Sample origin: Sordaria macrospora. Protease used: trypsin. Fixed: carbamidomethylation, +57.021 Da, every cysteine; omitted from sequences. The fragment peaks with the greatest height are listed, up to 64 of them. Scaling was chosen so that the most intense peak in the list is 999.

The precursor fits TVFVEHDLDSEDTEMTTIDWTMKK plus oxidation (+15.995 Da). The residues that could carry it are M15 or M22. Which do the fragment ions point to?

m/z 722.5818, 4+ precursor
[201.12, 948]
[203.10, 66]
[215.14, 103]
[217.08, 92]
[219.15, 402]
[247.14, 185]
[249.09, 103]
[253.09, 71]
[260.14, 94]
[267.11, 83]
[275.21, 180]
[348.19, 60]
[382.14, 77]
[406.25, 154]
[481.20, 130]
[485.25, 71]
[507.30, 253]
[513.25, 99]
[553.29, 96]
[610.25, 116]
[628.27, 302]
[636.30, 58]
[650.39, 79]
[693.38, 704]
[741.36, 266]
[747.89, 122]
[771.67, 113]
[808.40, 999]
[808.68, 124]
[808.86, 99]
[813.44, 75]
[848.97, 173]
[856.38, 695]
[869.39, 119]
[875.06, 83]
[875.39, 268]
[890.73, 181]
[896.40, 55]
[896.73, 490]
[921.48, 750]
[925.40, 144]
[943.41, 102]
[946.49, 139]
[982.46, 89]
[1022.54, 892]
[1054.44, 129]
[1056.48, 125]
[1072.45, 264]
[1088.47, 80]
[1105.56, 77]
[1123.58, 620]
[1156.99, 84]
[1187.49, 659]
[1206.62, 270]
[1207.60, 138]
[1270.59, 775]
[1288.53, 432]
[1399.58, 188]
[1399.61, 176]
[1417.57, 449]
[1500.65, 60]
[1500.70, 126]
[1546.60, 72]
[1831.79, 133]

The signal assigned to y6 at 808.40, y7 at 921.48 and y8 at 1022.54 is compatible with M15 and not with M22. So it is M15: TVFVEHDLDSEDTEM[Oxidation]TTIDWTMKK.

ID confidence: 99%
Peak assignments: 201.12 (b2), 203.10 (TT internal), 215.14 (TI internal), 217.08 (SE internal), 219.15 (VF-CO internal), 247.14 (VF internal), 253.09 (HD internal), 260.14 (MK internal), 267.11 (EH internal), 275.21 (y2), 348.19 (b3), 382.14 (EHD internal), 406.25 (y3), 481.20 (VEHD internal), 507.30 (y4), 513.25 (FVEH internal), 553.29 (y9-H2O 2+), 693.38 (y5), 808.40 (y6), 896.40 (y22 3+), 921.48 (y7), 1022.54 (y8), 1056.48 (b9), 1105.56 (y9-H2O), 1123.58 (y9), 1206.62 (y10-CH4SO), 1500.70 (y12), 1831.79 (y15)